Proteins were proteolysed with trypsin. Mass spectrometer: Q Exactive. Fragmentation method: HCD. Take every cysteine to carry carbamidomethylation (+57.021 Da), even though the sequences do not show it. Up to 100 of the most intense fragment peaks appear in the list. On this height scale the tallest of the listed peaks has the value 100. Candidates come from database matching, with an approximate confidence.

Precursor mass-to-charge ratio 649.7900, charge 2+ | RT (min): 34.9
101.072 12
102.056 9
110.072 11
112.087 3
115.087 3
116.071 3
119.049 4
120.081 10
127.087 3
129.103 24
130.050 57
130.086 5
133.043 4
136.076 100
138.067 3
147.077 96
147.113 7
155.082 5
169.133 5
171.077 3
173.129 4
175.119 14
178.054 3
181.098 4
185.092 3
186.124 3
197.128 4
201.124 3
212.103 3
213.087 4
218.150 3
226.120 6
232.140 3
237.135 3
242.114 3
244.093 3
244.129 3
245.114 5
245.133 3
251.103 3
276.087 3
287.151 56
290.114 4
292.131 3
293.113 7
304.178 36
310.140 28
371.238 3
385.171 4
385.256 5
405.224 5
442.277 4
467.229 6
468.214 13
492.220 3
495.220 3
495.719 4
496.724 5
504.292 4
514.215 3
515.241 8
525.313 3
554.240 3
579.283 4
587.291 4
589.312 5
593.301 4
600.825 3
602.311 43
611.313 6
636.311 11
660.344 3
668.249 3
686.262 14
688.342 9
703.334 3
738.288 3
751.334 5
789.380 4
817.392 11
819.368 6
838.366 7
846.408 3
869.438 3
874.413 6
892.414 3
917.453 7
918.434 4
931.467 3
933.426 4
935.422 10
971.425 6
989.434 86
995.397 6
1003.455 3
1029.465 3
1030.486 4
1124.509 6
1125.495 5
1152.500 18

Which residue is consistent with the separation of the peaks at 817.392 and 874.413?
Between the peaks lies a gap of 57.021, matching glycine (G), for which the residue mass is 57.021.

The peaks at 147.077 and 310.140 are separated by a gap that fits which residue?
The gap comes to 163.063. The residue that fits is tyrosine (Y), residue mass 163.063.

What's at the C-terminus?
Glutamine, Q.

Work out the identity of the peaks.
147.077 (y1); 310.140 (y2); 995.397 (y9); 304.178 (b2); 688.342 (b6); 817.392 (b7); 874.413 (b8); 989.434 (b9); 495.220 (b9 2+); 1152.500 (b10); 130.050 (y1-NH3); 292.131 (y2-H2O); 293.113 (y2-NH3); 287.151 (b2-NH3); 971.425 (b9-H2O); 660.344 (a6); 846.408 (a8); 1124.509 (a10); 127.087 (int. PG-CO); 155.082 (int. PG); 385.171 (int. PGTE); 514.215 (int. PGTEE); 101.072 (immonium Q); 102.056 (immonium E); 112.087 (immonium R-NH3); 120.081 (immonium F); 136.076 (immonium Y); 495.719 (b9 2+ iso1)

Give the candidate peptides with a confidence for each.
FRPGTEEGDYQ
Conf.: 99%
Next best: none

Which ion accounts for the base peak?
m/z 136.076 is labelled immonium Y, which refers to the immonium ion of tyrosine.

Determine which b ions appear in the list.
b2, b6, b7, b8, b9 and b10.

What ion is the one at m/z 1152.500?
The peak at m/z 1152.500 comes from b10, that is, the first 10 residues (FRPGTEEGDY), charge 1+.